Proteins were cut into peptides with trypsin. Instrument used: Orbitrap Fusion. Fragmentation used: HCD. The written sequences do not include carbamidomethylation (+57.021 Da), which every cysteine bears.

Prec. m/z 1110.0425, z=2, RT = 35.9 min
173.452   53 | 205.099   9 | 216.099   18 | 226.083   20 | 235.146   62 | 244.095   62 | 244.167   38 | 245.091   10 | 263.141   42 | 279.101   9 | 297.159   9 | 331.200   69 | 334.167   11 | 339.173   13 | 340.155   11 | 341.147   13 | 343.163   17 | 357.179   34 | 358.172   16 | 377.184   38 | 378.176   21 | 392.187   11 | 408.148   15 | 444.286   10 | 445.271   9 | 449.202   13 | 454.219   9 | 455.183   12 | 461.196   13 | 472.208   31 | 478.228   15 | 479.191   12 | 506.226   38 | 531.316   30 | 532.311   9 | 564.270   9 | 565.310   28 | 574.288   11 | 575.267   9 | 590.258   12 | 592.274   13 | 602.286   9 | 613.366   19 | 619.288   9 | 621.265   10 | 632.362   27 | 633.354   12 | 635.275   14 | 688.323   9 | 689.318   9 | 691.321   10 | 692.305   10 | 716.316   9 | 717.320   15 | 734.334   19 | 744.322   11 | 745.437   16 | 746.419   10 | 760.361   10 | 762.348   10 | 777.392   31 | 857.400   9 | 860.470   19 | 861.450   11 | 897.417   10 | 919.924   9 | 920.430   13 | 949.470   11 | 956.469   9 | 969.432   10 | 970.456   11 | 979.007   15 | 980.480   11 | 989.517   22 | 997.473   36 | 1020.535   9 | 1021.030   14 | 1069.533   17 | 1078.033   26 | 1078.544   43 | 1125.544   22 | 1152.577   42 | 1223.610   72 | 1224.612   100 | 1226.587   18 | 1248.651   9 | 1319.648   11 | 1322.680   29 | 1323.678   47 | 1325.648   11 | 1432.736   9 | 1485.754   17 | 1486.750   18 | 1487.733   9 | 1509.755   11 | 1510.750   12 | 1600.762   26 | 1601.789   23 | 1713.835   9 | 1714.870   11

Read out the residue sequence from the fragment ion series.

Precursor m/z 1110.0425, charge 2+, neutral mass 2218.070 Da.

y series, reading in from the C-terminus, initial value water plus a proton (19.018):
y2 244.167: +225.149 = possibly K + P
y3 331.200: +87.033 = S
y4 444.286: +113.086 = L/I
y5 531.316: +87.030 = S
y6 632.362: +101.046 = T
y7 745.437: +113.075 = L/I
y8 860.470: +115.033 = D
y9 989.517: +129.047 = E
y10 1152.577: +163.060 = Y
y11 1223.610: +71.033 = A
y12 1322.680: +99.070 = V
y13 1485.754: +163.074 = Y
y14 1600.762: +115.008 = D
y15 1713.835: +113.073 = L/I
From the last y ion up to MH+: 505.24 = a gap of unknown composition

From a start of one proton (1.007), the b ions read from the N-terminal end:
b2 263.141: +262.134 = possibly V + Y
b3 377.184: +114.043 = N
b4 506.226: +129.042 = E
b6 734.334: +228.108 = possibly D + L/I, or E + V, or M + P
b7 897.417: +163.083 = Y

Combined: <262.134>NELDYVAYEDLTSLS<225.149>. These steps give only the mass of each gap. L is written for L/I.

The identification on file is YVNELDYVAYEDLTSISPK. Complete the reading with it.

262.134: YV, 262.132 by calculation
225.149: PK, 225.148 by calculation
Peptide mass: 2218.068 Da (calculated).

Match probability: 0.99
What each peak is: [(235.146, "a2"), (244.167, "y2"), (263.141, "b2"), (331.200, "y3"), (343.163, "int VNE"), (357.179, "int NEL"), (377.184, "b3"), (444.286, "y4"), (449.202, "int DYVA"), (472.208, "int NELD"), (478.228, "a4"), (506.226, "b4"), (531.316, "y5"), (602.286, "b5-NH3"), (632.362, "y6"), (716.316, "b6-H2O"), (717.320, "b6-NH3"), (734.334, "b6"), (745.437, "y7"), (860.470, "y8"), (897.417, "b7"), (970.456, "y17-NH3++"), (989.517, "y9"), (1152.577, "y10"), (1223.610, "y11"), (1224.612, "y11 isotope"), (1322.680, "y12"), (1485.754, "y13"), (1486.750, "y13 isotope"), (1600.762, "y14"), (1713.835, "y15")]